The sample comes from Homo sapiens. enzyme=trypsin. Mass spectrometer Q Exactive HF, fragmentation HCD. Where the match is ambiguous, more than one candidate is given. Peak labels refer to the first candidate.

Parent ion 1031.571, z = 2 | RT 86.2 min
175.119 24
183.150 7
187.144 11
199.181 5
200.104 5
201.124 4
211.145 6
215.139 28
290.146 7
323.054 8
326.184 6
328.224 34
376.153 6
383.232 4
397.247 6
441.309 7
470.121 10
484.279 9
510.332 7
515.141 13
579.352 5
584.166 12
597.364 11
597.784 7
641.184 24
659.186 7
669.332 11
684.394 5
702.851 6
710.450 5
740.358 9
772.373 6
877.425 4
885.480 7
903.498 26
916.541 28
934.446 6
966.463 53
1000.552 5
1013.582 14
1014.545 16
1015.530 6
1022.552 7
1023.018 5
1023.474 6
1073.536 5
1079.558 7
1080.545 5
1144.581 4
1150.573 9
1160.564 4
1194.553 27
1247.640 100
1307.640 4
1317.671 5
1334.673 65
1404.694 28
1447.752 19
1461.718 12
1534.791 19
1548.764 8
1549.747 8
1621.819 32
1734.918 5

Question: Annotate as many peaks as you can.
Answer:
175.12  y1
183.15  internal LP-CO
187.14  a2
201.12  internal IS
211.15  internal LP
215.14  b2
290.15  y2
328.22  b3
441.31  b4
510.33  b5-H2O
597.36  b6-H2O
669.33  y5
710.45  b7-H2O
966.46  y8
1022.55  prec-H2O^2
1079.56  y9
1247.64  y11
1334.67  y12
1447.75  y13
1534.79  y14
1621.82  y15
1734.92  y16

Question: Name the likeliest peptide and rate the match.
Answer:
#1 TLLISSLSPALPAEHLEDR [0.99]

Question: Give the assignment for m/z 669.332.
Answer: For m/z 669.332, the assignment is y5: the last 5 residues (HLEDR), charge 1+.

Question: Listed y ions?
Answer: y1, y2, y5, y8, y9, y11, y12, y13, y14, y15 and y16.

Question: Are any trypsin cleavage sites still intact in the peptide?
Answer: Zero missed sites.